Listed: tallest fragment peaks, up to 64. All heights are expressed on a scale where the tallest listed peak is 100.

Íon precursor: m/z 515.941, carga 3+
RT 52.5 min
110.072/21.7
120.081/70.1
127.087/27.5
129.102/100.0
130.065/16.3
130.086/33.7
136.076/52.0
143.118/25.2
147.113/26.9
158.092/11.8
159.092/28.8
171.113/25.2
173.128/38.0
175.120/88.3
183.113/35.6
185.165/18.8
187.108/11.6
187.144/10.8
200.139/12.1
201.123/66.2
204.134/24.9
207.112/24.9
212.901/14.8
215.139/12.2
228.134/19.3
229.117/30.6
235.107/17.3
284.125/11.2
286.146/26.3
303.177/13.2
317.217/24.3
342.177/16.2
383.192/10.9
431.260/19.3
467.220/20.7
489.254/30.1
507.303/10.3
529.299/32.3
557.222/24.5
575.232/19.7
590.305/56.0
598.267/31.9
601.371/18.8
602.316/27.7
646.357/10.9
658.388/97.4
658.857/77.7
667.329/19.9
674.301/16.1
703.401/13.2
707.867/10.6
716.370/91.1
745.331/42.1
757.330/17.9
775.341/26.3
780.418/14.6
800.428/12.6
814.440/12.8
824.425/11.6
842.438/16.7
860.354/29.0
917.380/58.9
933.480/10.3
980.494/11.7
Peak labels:
129.102 y1-H2O
130.086 y1-NH3
147.113 y1
173.128 a2
183.113 b2-H2O
187.108 y2-NH3
201.123 b2
204.134 y2
228.134 internal LGG
317.217 y3
342.177 internal GGLN
431.260 y4
601.371 y6
658.388 y7
674.301 b6
757.330 b7-H2O
775.341 b7
Top hit: SLKDDDTLGGLNLGK
Estimated probability: 99%
Other contenders: -
Modified residues: none
Molecular formula: C65H112N18O25
Calculated monoisotopic mass: 1544.8046 Da
Share of listed intensity explained: 32%
Backbone bonds with an ion: 9 of 14

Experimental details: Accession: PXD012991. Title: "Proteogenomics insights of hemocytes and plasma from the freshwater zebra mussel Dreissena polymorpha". Sample: Dreissena polymorpha. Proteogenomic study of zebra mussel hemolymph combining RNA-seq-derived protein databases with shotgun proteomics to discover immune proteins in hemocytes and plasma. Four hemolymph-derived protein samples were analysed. enzyme=trypsin. Instrument for these spectra: Q Exactive.